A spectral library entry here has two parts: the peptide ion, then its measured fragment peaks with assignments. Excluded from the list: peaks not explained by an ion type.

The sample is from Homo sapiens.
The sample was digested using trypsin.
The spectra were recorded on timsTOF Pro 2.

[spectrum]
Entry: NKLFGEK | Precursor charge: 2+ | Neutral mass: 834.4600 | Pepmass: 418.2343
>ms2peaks
  259.128  36 (y2-NH3+)
  276.160  23 (y2+)
  315.170  25 (y3-H2O+)
  318.182  58 (internal LFG)
  328.231  55 (a3+)
  333.177  179 (y3+)
  356.226  76 (b3+)
  480.245  430 (y4+)
  542.306  34 (b5-H2O+)
  560.312  24 (b5+)
  593.322  1000 (y5+)
  672.344  121 (b6-NH3+)
  689.359  163 (b6+)
  721.424  155 (y6+)
How sure: 99%